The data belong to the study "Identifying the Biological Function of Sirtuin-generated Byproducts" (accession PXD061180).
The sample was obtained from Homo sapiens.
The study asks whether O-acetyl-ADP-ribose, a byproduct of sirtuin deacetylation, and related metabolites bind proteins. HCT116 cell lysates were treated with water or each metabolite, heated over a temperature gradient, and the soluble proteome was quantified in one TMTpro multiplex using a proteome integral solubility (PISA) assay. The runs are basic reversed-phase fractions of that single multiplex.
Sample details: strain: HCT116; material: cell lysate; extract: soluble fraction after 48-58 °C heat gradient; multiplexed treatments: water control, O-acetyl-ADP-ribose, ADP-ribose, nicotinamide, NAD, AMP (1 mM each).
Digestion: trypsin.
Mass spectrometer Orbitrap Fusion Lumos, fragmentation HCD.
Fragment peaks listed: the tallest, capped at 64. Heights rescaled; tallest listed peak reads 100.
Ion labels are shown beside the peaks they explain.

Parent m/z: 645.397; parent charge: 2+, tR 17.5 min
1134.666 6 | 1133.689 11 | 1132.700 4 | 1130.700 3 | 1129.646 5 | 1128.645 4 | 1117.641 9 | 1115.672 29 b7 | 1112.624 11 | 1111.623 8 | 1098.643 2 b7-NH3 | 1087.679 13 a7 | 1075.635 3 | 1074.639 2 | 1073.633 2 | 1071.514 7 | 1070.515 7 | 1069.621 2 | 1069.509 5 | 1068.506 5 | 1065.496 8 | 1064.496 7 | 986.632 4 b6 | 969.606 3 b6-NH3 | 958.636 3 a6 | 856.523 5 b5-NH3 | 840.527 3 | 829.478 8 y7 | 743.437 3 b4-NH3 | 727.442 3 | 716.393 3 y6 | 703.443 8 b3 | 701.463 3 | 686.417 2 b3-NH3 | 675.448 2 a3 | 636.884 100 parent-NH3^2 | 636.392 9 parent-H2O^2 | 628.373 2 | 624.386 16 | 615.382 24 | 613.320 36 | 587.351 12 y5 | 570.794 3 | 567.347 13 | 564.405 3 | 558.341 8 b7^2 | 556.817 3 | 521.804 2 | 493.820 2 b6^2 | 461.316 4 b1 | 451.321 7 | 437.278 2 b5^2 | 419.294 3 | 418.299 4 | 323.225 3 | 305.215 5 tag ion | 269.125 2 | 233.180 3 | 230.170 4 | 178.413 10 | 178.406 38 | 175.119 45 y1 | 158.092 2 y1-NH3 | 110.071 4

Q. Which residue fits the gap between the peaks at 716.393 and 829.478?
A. The step is 113.085; leucine or isoleucine (L/I) has residue mass 113.084 and matches it.

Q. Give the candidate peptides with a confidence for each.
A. (tmtpro)-RIEGLIER - very strong, 98%

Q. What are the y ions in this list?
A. y1, y5, y6 and y7.

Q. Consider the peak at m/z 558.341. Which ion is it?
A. The peak at m/z 558.341 is the ion b7^2, which here means the first 7 residues (RIEGLIE), charge 2+.

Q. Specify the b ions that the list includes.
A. b1, b3, b5, b6 and b7.

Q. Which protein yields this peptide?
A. Cullin-3 (CUL3, Q13618), residues 744 to 751.